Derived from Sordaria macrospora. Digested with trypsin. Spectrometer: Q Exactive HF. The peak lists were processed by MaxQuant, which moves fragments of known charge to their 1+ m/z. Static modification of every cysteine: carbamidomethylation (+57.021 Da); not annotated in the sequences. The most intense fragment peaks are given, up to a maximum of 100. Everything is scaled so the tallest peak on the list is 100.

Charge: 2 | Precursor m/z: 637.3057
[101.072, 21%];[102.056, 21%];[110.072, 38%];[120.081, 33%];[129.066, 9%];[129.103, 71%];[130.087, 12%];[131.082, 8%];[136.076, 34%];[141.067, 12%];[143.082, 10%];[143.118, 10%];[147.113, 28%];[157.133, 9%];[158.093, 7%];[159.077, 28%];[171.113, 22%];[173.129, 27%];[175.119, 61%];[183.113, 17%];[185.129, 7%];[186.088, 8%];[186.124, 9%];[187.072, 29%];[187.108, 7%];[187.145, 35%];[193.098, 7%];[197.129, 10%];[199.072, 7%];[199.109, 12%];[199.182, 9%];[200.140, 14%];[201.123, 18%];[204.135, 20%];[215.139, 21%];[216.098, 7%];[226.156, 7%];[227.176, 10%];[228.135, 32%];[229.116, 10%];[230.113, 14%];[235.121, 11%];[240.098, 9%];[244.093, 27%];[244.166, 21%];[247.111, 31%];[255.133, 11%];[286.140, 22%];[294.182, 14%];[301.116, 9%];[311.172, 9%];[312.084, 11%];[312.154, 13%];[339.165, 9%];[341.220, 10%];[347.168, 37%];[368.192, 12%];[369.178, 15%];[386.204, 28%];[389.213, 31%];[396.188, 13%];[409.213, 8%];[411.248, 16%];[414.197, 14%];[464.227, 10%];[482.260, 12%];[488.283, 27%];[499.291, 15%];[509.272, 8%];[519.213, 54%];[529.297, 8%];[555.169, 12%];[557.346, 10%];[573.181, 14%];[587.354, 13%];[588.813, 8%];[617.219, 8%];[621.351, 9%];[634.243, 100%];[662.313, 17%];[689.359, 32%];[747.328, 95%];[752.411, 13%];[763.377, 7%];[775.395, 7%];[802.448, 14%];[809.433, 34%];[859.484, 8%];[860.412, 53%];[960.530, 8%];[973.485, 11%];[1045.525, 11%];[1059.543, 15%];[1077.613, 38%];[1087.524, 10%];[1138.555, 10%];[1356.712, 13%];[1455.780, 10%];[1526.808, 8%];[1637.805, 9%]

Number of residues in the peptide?
Length: 13 residues.

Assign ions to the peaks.
175.119 y1+, 347.168 y3+, 519.213 y5+, 634.243 y6+, 747.328 y7+, 860.412 y8+, 187.072 b2+, 244.093 b3+, 301.116 b4+, 414.197 b5+, 158.093 y1-NH3+, 617.219 y6-NH3+, 396.188 b5-H2O+, 509.272 b6-H2O+, 159.077 a2+, 216.098 a3+, 386.204 a5+, 228.135 int GGL, 286.140 int LN[Deamidated]G, 341.220 int GGLL, 102.056 immonium E

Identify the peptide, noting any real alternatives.
GEGGLLLN[Deamidated]GDGDR
ID confidence: very high, 99%

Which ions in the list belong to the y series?
y1, y3, y5, y6, y7 and y8.